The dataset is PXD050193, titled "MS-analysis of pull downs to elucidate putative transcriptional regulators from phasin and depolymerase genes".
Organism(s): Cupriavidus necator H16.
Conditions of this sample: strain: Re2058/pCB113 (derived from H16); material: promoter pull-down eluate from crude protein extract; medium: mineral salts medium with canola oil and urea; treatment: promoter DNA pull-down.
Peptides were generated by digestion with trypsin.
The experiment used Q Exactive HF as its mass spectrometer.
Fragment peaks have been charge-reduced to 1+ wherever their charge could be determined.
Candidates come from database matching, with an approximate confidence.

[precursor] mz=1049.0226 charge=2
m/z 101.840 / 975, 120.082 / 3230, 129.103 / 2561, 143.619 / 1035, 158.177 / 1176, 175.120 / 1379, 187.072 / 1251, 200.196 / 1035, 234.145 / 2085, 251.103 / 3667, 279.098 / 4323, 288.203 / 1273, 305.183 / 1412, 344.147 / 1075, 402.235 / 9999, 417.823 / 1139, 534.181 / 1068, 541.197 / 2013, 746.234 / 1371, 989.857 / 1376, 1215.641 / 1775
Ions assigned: 234.145 -> y2+ | 305.183 -> y3+ | 402.235 -> y4+ | 279.098 -> b2+ | 541.197 -> b4+ | 129.103 -> y1-H2O+ | 251.103 -> a2+ | 344.147 -> DLD internal | 120.082 -> Imm-F
Peptide call: DYFDLDIGVDTTQIVPASK
How sure: good
Competing matches: none
Modifications: none; Elemental formula: C94H145N21O33; Monoisotopic mass: 2096.0314 Da; Cleavages seen: 5 of 18; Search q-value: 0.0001; Protein match: 2-isopropylmalate synthase (leuA, Q0KCT8); Species: Cupriavidus necator; Precursor neutral mass: 2096.031 Da